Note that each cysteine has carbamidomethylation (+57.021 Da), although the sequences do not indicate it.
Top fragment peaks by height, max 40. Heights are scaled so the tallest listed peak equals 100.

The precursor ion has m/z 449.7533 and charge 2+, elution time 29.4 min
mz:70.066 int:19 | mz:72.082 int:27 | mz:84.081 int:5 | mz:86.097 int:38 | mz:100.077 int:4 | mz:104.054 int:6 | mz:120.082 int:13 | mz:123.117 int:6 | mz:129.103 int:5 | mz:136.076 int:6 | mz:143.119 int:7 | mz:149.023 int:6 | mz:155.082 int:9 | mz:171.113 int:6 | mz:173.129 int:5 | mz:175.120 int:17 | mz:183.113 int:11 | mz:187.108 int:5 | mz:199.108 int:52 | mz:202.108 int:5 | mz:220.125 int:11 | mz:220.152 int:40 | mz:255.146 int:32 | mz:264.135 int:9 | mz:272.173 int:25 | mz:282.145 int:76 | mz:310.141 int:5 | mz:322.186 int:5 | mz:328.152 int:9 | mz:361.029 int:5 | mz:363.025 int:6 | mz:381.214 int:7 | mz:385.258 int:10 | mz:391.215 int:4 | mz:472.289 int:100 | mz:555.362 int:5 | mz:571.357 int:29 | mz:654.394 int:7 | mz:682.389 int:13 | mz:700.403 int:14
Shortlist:
1. TPEVSLPR (99%)
Chemical formula: C39H67N11O13 | Theoretical neutral mass: 897.4920 Da | Bonds covered: 6 of 7 | Peptide ends: one end was not made by the enzyme | Order taken from the database: T1-P2
Identified fragments: 175.120 [y1], 272.173 [y2], 385.258 [y3], 472.289 [y4], 571.357 [y5], 700.403 [y6], 199.108 [b2], 328.152 [b3], 255.146 [y2-NH3], 682.389 [y6-H2O], 310.141 [b3-H2O], 171.113 [a2], 187.108 [int. VS], 70.066 [immonium P], 72.082 [immonium V], 86.097 [immonium L/I]

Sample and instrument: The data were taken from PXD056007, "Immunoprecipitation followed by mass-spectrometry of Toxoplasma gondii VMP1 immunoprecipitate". Material from Toxoplasma gondii RH was analysed. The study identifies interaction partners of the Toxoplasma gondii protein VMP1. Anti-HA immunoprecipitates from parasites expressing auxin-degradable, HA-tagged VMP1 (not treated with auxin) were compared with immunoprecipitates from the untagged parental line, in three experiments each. Sample conditions: strain: RH TIR1; material: tachyzoites grown in human foreskin fibroblasts; genotype: VMP1 auxin-inducible degron, HA-tagged; treatment: no auxin (IAA); time: 48 h post-infection; extract: anti-HA immunoprecipitate. Protein cleavage by trypsin. Instrument: Q Exactive HF (fragmentation by HCD).